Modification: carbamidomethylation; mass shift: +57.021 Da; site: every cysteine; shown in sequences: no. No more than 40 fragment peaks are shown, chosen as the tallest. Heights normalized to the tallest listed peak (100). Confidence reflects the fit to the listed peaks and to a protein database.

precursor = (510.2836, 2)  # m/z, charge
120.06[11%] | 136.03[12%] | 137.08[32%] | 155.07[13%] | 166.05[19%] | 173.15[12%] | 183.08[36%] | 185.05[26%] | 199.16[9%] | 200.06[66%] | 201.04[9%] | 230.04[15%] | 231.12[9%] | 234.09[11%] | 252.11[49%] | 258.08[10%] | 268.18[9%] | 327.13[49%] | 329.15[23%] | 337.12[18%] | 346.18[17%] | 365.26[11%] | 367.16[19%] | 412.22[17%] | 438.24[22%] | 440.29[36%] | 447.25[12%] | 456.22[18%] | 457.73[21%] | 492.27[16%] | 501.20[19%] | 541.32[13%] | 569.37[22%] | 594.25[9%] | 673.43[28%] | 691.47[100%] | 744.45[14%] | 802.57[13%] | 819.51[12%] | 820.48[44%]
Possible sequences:
1. AQEPSAAIPK[Label:13C(6)15N(2)], probability 99%
PTMs: a heavy SILAC label on K10
Calculated monoisotopic mass: 1018.5539 Da
Intensity explained: 51%
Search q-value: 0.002
Protein match: Splicing factor 3A subunit 1 (SF3A1, Q15459)
Protein positions: 106-115
Taxon: Homo sapiens
Order not shown by the fragments: A1-Q2, S5-A7
Fragment assignments: 691.47 = y7; 200.06 = b2; 252.11 = y2; 820.48 = y8; 183.08 = b2-NH3; 137.08 = y1-H2O; 673.43 = y7-H2O; 329.15 = b3; 501.20 = prec-H2O++; 346.18 = y7++; 155.07 = y1; 234.09 = y2-H2O; 365.26 = y3; 594.25 = y6

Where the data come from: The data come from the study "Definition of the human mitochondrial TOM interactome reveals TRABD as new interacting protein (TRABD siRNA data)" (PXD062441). This sample is of Homo sapiens origin. The sample: strain: HEK293 Flp-In T-REx; material: whole cell lysate; medium: SILAC DMEM high glucose with 10% dialyzed FBS; time: 72 h after siRNA transfection; silac mix: TRABD siRNA versus non-targeting siRNA. Proteolytic enzyme: trypsin. MS/MS on Orbitrap Ascend, fragmentation by HCD. Fragments were measured at unit resolution, so match them within 0.5 m/z.